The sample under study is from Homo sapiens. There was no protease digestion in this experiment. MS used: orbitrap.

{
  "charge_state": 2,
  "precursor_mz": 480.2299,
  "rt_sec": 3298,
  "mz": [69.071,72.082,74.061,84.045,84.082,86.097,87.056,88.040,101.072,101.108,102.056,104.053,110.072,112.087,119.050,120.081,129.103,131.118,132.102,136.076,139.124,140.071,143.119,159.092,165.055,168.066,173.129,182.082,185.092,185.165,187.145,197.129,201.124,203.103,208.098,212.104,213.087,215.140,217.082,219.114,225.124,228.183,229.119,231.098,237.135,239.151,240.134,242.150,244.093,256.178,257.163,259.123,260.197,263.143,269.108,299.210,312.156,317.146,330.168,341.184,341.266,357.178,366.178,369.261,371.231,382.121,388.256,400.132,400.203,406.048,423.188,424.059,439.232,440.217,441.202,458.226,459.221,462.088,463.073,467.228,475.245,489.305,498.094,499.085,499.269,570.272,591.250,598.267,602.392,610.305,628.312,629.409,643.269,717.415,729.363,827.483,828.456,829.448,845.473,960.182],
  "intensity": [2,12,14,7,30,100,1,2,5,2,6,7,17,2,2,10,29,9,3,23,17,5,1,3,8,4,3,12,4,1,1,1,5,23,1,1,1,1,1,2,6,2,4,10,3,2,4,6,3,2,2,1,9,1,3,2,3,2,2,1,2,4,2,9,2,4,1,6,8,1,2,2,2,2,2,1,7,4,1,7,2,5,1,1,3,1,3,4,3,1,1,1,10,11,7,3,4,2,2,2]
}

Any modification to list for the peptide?
No, none.

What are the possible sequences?
TETEVHML, confident, 99%

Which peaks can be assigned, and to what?
86.097 is Imm-L/I; 203.103 is a2; 110.072 is Imm-H; 74.061 is a1; 72.082 is Imm-V; 231.098 is b2; 400.203 is y3; 104.053 is Imm-M; 84.045 is Imm-E-H2O; 467.228 is int(TEVH); 729.363 is y6; 102.056 is Imm-E; 312.156 is int(TEV-H2O); 132.102 is y1; 499.269 is y4; 330.168 is int(TEV); 366.178 is int(EVH); 628.312 is y5; 213.087 is b2-H2O; 263.143 is y2; 610.305 is y5-H2O

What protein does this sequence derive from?
Ribosomal oxygenase 1 (RIOX1, Q9H6W3), residues 544 to 551.